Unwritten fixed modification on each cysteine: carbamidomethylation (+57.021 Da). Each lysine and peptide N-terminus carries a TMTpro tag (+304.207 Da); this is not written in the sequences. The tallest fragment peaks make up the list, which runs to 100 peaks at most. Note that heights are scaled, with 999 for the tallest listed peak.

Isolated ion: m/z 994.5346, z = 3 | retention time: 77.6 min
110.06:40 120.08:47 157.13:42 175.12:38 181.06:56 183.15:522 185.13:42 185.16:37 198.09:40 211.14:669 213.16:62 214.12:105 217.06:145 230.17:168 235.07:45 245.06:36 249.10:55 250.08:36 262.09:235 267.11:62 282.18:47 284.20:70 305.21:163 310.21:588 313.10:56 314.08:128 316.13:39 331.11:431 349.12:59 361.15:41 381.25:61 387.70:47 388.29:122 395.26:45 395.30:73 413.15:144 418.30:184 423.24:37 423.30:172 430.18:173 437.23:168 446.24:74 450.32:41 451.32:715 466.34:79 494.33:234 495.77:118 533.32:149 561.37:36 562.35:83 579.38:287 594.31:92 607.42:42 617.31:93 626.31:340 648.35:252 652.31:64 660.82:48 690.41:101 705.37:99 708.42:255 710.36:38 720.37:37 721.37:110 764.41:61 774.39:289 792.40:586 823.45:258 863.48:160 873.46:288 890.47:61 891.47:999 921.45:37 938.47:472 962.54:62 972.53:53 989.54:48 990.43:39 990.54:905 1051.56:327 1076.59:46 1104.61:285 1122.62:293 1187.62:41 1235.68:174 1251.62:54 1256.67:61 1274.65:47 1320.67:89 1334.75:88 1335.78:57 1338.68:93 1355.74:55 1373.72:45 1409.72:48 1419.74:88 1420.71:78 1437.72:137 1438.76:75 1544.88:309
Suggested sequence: LDDGSVVNM(+15.99)SVPIVLAIDDEQK 0.99
Molecular formula: C117[13C]14H219N27[15N]4O44S; Monoisotopic mass: 2980.5924 Da; Share of listed intensity explained: 73%; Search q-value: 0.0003; From protein: ATP sulfurylase 1, chloroplastic (APS1, Q9LIK9); Location: 122-143; Protein's organism: Arabidopsis thaliana; Order taken from the database: N8-M9, S10-V11, P12-I13, L15-A16
Ions assigned: 451.32 [y1]; 579.38 [y2]; 708.42 [y3]; 823.45 [y4]; 938.47 [y5]; 1051.56 [y6]; 1235.68 [y8]; 1334.75 [y9]; 1544.88 [y11]; 418.30 [b1]; 533.32 [b2]; 648.35 [b3]; 705.37 [b4]; 792.40 [b5]; 891.47 [b6]; 990.54 [b7]; 1251.62 [b9]; 1437.72 [b11]; 561.37 [y2-H2O]; 562.35 [y2-NH3]; 690.41 [y3-H2O]; 921.45 [y5-NH3]; 774.39 [b5-H2O]; 873.46 [b6-H2O]; 972.53 [b7-H2O]; 1187.62 [b9-CH4SO]; 1274.65 [b10-CH4SO]; 1373.72 [b11-CH4SO]; 764.41 [a5]; 863.48 [a6]; 962.54 [a7]; 1409.72 [a11]; 157.13 [internal LA-CO]; 183.15 [internal PI-CO]; 185.13 [internal LA]; 185.16 [internal IV-CO]; 211.14 [internal PI]; 213.16 [internal IV]; 214.12 [internal VN]; 217.06 [internal M(+15.99)S-H2O]; 235.07 [internal M(+15.99)S]; 262.09 [internal NM(+15.99)]; 284.20 [internal VLA]; 310.21 [internal VPI]; 331.11 [internal NM(+15.99)S-H2O]; 349.12 [internal NM(+15.99)S]; 361.15 [internal VNM(+15.99)]; 423.30 [internal PIVL]; 494.33 [internal PIVLA]; 607.42 [internal PIVLAI]; 305.21 [cleaved tag]

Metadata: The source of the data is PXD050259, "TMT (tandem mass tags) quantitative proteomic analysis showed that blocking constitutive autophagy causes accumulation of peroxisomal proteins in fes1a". This one is from Arabidopsis thaliana. The proteins had been digested by trypsin. Acquired on Q Exactive HF with HCD.